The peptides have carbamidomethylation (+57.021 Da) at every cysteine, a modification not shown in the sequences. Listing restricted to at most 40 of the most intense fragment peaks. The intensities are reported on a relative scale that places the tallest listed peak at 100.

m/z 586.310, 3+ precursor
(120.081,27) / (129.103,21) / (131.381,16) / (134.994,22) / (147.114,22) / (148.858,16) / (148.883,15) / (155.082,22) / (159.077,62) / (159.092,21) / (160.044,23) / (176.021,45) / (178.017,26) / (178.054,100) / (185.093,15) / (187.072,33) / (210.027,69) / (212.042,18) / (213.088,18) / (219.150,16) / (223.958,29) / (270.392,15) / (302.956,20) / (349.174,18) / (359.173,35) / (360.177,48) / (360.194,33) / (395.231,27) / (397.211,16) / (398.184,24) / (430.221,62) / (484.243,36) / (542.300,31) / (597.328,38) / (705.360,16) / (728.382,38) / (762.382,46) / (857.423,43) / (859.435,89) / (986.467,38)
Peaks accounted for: y1 +K (147.114) | y3 +SD (349.174) | y6 +GWI (705.360) | y7 +G (762.382) | y8 +P (859.435) | y8 2+ (430.221) | b2 +SP (185.093) | b5 +DIA (484.243) | b6 +I (597.328) | y1-H2O (129.103) | int. PDIA (397.211) | int. PGGW (398.184) | immonium W (159.092)
Top candidate: SPDIAIVTTPGGWISDK
Match confidence: 0.99
Other contenders: none found
Modified residues: none
Chemical formula: C79H125N19O26
Calculated monoisotopic mass: 1755.9043 Da
Explained intensity: 32%
Source protein: LL-diaminopimelate aminotransferase (dapC, Q1Q3U7)
Neutral mass: 1755.908 Da
Order not fixed by the main ion series: S1-P2, D3-A5, V7-T9, G12-I14, S15-D16

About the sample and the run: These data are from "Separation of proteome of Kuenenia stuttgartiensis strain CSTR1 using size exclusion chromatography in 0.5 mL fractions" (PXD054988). Taxonomy: Candidatus Kuenenia stuttgartensis. Sample details: run type: fraction series; strain: CSTR1; material: cell extract; extract: size exclusion fraction F17 (0.5 mL); fraction: F17. Protein cleavage by trypsin. Instrument: Orbitrap Fusion, HCD.